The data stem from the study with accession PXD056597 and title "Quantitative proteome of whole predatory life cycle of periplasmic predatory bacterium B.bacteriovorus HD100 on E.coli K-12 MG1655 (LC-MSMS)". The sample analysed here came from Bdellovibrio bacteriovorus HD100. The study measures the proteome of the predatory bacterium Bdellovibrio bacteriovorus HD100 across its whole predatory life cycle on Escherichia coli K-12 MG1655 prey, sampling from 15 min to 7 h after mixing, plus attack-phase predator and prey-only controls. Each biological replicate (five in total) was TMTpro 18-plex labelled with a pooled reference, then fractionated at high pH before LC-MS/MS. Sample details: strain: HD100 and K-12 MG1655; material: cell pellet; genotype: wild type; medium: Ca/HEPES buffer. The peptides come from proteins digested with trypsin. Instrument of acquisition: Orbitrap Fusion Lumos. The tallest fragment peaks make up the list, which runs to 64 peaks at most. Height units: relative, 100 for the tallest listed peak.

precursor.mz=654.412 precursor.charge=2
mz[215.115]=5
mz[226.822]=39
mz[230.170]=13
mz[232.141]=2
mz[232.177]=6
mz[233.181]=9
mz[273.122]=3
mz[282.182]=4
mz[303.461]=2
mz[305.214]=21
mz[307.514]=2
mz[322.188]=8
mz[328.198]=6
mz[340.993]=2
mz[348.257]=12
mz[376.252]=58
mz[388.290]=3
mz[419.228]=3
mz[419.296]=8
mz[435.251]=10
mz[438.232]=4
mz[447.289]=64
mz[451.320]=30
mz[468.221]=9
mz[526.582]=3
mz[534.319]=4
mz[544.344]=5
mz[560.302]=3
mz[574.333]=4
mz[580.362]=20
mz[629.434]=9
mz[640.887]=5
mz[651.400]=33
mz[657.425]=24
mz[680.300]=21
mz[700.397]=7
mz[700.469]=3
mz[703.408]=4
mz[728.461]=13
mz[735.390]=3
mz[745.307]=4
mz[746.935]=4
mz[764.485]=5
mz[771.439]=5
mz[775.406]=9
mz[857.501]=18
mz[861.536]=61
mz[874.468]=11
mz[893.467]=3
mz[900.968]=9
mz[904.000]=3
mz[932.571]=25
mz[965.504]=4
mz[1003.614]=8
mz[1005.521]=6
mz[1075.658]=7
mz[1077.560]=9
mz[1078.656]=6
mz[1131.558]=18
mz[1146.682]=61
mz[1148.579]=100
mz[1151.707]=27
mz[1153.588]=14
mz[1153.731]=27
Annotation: 451.32 y1 +K(+304.21), 580.36 y2 +E, 651.40 y3 +A, 764.49 y4 +I, 861.54 y5 +P, 932.57 y6 +A, 376.25 b1 +(+304.21)-A, 447.29 b2 +A, 544.34 b3 +P, 657.43 b4 +I, 728.46 b5 +A, 857.50 b6 +E, 348.26 a1, 419.30 a2, 629.43 a4, 700.47 a5, 282.18 internal-API, 305.21 tag ion
Sequences that fit:
* (+304.21)-AAPIAEK(+304.21) [99%]
Modifications: a TMTpro tag on the N-terminus and a TMTpro tag on K7; Formula: C47[13C]14H104N10[15N]4O16; Calculated mass: 1306.8106 Da; Share of listed intensity explained: 44%; Bond coverage: 6 of 6; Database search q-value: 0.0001; Taxon: Bdellovibrio bacteriovorus; Precursor neutral mass: 1306.809 Da; Residues whose order the peaks leave open: none